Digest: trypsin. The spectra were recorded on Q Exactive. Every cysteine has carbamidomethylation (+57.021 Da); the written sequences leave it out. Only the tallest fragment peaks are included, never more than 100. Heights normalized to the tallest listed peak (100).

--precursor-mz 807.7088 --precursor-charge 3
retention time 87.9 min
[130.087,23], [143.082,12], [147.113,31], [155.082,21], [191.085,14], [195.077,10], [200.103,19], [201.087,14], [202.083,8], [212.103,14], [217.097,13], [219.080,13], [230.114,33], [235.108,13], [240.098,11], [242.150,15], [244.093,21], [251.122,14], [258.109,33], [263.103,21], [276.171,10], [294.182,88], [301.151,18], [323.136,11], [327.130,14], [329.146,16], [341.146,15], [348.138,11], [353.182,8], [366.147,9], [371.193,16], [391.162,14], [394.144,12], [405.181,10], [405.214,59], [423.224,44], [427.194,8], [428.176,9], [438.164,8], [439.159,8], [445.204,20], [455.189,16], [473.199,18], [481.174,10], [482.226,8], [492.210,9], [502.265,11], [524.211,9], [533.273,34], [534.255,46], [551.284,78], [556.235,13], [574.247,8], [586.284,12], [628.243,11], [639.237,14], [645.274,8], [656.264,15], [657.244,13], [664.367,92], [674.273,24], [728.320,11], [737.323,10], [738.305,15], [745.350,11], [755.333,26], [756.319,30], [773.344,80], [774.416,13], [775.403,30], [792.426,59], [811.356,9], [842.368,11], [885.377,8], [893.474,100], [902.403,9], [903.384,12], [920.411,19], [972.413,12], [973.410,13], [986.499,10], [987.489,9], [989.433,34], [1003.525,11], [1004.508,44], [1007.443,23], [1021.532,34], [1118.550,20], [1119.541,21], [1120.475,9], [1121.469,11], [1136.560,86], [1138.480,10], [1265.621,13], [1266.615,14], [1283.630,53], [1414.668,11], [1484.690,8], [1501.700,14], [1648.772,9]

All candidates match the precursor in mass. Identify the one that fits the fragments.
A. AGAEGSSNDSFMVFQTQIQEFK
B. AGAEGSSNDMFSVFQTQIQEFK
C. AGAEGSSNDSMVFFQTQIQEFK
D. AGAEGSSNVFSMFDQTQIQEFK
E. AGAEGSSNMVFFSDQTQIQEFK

D fits best. Count of matched b and y ions: 12 for A, 12 for B, 12 for C, 21 for D and 13 for E.

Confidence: 99%
Peaks accounted for:
ion	m/z
y1-NH3+	130.087
y1+	147.113
internal SM-CO	191.085
b3+	200.103
internal AE	201.087
internal SN	202.083
internal QT-H2O	212.103
internal FS-H2O	217.097
internal SM	219.080
internal QT	230.114
internal FS	235.108
internal QE-H2O	240.098
internal QI	242.150
internal DQ	244.093
internal QE	258.109
internal FD	263.103
y2-H2O+	276.171
y2+	294.182
a4+	301.151
b4+	329.146
internal FSM-H2O	348.138
internal IQE-H2O	353.182
internal FSM	366.147
internal IQE	371.193
internal FDQ	391.162
internal MFD	394.144
y3-H2O+	405.214
y3+	423.224
a6+	445.204
b6-H2O+	455.189
b6+	473.199
internal SMFD	481.174
internal FDQT	492.210
y8-H2O++	502.265
y4-H2O+	533.273
y4-NH3+	534.255
y4+	551.284
b8-H2O+	656.264
b8-NH3+	657.244
y5+	664.367
b8+	674.273
a9+	745.350
b9-H2O+	755.333
b9-NH3+	756.319
b9+	773.344
y6-H2O+	774.416
y6-NH3+	775.403
y6+	792.426
y7+	893.474
b10-H2O+	902.403
b10-NH3+	903.384
b10+	920.411
b11-H2O+	989.433
y8-H2O+	1003.525
y8-NH3+	1004.508
b11+	1007.443
y8+	1021.532
y9-H2O+	1118.550
y9-NH3+	1119.541
b12-H2O+	1120.475
y9+	1136.560
b12+	1138.480
y10-H2O+	1265.621
y10-H2O+ isotope	1266.615
y10+	1283.630
y11+	1414.668
y12+	1501.700
y13+	1648.772